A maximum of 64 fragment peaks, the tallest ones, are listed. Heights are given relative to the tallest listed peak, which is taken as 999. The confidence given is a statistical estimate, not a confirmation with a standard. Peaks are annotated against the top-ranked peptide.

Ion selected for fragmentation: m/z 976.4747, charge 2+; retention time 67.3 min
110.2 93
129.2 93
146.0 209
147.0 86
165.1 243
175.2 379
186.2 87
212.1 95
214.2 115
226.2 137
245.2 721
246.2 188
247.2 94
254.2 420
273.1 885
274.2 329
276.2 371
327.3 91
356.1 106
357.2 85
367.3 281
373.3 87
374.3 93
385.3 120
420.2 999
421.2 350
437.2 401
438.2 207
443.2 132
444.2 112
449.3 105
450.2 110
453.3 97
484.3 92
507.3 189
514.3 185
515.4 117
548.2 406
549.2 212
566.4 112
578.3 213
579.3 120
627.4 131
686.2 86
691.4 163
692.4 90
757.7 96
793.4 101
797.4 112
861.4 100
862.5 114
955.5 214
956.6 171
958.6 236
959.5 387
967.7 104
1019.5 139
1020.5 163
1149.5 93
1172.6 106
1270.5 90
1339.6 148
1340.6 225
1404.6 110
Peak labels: y1 +R 175.2 | y4 +GAM(+15.99) 450.2 | y5 +G 507.3 | y6 +A 578.3 | y7 +I 691.4 | y9 +GI 861.4 | y11 +GT 1019.5 | b4 549.2 | precursor-H2O++ 967.7 | y7 isotope 692.4
Putative IDs:
1) (+43.01)-VFMQPASEGTGIIAGGAM(+15.99)R (0.40)

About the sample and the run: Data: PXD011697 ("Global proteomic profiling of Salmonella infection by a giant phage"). Source species: Salmonella phage SPN3US. Experimental condition: material: cells; medium: M9CA medium with glucose. The protease used was trypsin. Data were collected on Orbitrap Fusion Lumos. Fragments were measured at unit resolution, so match them within 0.5 m/z.